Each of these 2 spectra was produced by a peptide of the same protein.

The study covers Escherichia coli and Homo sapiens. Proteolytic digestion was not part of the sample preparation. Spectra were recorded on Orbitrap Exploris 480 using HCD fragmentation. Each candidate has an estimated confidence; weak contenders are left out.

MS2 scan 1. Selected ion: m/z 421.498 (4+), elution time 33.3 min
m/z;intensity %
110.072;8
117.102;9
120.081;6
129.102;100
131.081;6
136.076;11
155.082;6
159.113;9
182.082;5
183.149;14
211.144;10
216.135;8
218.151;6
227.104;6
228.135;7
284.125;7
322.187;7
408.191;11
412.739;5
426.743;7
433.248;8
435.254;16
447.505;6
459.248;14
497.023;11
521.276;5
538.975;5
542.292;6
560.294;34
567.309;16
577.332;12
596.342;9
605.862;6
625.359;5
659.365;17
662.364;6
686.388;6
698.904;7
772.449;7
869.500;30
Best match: ASKSVNVKPLVTHRF [very high, 99%]
Fragment ions: imm H = 110.072, imm F = 120.081, a2 = 131.081, b5-H2O++ = 228.135, y2 = 322.187, y7-NH3++ = 426.743, y7++ = 435.254, y3 = 459.248, y4 = 560.294, y10++ = 605.862, y5 = 659.365, b7 = 686.388, y12++ = 698.904, y6 = 772.449, y7 = 869.500

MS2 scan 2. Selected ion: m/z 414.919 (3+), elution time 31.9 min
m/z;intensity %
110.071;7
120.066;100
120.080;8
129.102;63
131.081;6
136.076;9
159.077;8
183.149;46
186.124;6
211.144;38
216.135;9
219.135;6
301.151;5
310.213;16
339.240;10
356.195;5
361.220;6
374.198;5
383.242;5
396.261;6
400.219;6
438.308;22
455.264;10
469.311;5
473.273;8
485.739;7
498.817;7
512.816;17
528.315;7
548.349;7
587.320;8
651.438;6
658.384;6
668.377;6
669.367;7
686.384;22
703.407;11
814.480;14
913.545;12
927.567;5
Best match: ASKSVNVKPLVT [very high, 99%]
Fragment ions: y1 = 120.066, a2 = 131.081, b2 = 159.077, y2 = 219.135, int(SVN) = 301.151, int(PLV) = 310.213, int(KPL) = 339.240, b4-H2O = 356.195, int(SVNV) = 400.219, int(VKPL) = 438.308, b5-H2O = 455.264, b5 = 473.273, b10++ = 512.816, b6 = 587.320, b7-H2O = 668.377, b7-NH3 = 669.367, b7 = 686.384, b8 = 814.480

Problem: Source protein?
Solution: Sorbitol dehydrogenase (SORD, Q00796, Homo sapiens).

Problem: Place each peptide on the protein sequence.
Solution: ASKSVNVKPLVT (312-323), ASKSVNVKPLVTHRF (312-326).

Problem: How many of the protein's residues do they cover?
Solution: The protein has 357 residues and they cover 15 of them (4%).